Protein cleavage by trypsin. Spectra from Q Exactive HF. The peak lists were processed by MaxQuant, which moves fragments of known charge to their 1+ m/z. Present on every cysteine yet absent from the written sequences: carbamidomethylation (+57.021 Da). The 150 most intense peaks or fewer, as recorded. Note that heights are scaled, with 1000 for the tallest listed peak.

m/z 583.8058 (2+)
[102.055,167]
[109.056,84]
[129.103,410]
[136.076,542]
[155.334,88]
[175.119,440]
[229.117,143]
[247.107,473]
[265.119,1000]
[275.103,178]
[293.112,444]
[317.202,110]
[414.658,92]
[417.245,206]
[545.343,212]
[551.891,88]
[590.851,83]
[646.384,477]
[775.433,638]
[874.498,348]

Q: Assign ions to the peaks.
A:
y1: 175.119
y3: 417.245
y4: 545.343
y5: 646.384
y6: 775.433
y7: 874.498
b2: 293.112
b2-H2O: 275.103
a1: 102.055
a2: 265.119
int. VE: 229.117
immonium Y: 136.076

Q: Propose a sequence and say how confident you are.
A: EYVETKLER
Estimated confidence: 0.99

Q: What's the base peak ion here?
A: At m/z 265.119 the ion is a2, which denotes the first 2 residues (EY), charge 1+, minus CO.

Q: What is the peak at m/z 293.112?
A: The peak at m/z 293.112 belongs to b2, i.e. the first 2 residues (EY), charge 1+.

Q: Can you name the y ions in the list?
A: y1, y3, y4, y5, y6 and y7.

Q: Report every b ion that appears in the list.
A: b2.